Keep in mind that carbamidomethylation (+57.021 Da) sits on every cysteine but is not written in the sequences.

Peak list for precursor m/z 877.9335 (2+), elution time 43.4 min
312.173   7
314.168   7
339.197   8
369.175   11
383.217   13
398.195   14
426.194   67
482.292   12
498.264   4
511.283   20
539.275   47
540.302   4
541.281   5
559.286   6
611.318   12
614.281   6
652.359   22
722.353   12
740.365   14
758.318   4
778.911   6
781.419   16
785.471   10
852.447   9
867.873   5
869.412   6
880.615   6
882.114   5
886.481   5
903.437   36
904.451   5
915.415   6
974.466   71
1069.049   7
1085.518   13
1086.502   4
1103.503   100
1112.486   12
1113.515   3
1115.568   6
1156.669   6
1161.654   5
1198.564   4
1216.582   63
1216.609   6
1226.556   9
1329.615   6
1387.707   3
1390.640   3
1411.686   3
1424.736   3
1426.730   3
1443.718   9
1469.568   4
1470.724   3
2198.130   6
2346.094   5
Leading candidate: [Gln->pyro-Glu]-QSLGGLIEAYEEVAHR
Confidence: high
Mods: cyclisation to pyroglutamate on the N-terminus
Calculated mass: 1753.8635 Da
Precursor error: -6.3 ppm
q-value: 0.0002
Taxon: Klebsiella pneumoniae
Order not fixed by the main ion series: Q1-S2, H15-R16
Peak annotations:
- y2, 312.173
- int IEA, 314.168
- b4, 369.175
- y3, 383.217
- a5, 398.195
- b5, 426.194
- y4, 482.292
- a6, 511.283
- b6, 539.275
- y5, 611.318
- b7, 652.359
- y13^2+, 722.353
- y6, 740.365
- y14^2+, 778.911
- b8, 781.419
- b9, 852.447
- parent-17^2+, 869.412
- y7, 903.437
- y7 iso1, 904.451
- y8, 974.466
- y9-18, 1085.518
- y9-17, 1086.502
- y9, 1103.503
- y10-18, 1198.564
- y10, 1216.609
- b14-17, 1426.730
- b14, 1443.718

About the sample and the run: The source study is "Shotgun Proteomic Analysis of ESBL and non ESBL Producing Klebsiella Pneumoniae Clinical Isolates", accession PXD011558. Species of origin: Klebsiella pneumoniae subsp. pneumoniae KP5-1. Shotgun proteomics of clinical Klebsiella pneumoniae isolates, comparing isolates that produce extended-spectrum beta-lactamase (ESBL) with non-producers. The peptides result from digestion with trypsin. The mass spectrometer used for acquisition was TripleTOF 5600.